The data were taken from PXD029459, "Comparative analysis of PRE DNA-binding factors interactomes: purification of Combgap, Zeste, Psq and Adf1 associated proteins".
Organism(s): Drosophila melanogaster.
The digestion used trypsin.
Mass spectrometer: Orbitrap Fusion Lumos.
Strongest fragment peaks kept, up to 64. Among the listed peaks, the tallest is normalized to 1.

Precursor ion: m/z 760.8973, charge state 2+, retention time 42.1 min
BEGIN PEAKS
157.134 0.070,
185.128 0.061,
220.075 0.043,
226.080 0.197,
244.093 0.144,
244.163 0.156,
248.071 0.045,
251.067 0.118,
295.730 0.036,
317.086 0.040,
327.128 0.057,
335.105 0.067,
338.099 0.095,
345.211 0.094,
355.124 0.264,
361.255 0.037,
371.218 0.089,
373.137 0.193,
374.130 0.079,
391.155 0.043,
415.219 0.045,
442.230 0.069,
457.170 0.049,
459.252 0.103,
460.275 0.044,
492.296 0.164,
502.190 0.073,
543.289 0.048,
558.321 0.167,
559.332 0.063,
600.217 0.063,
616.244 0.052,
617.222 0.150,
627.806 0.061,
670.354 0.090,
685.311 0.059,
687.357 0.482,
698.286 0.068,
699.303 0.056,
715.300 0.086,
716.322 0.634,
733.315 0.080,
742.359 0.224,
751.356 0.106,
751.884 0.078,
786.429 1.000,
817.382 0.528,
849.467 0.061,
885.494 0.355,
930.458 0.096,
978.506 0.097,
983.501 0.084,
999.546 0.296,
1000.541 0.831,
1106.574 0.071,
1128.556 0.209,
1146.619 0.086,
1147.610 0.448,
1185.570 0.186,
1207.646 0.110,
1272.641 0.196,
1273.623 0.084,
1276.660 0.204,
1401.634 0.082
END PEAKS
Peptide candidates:
- ALETQEM(ox)EIVTLK	90%
Elemental formula: C65H113N15O24S; Calculated mass: 1519.7804 Da; Bonds covered: 5 of 12; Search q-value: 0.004; Protein: Protein lava lamp (lva, Q8MSS1); Order not shown by the fragments: A1-L2, M7-K13
Fragment annotation: 849.467 = y7; 978.506 = y8; 1106.574 = y9; 1207.646 = y10; 185.128 = b2; 415.219 = b4; 157.134 = a2; 751.884 = precursor-H2O(2+)
Probably co-isolated: ENEFNVVEVNTPK, 2+, precursor 759.88. Ions: 244.093 = b2; 244.163 = y2; 345.211 = y3; 373.137 = b3; 459.252 = y4; 558.321 = y5; 733.315 = b6; 786.429 = y7; 999.546 = y9; 1146.619 = y10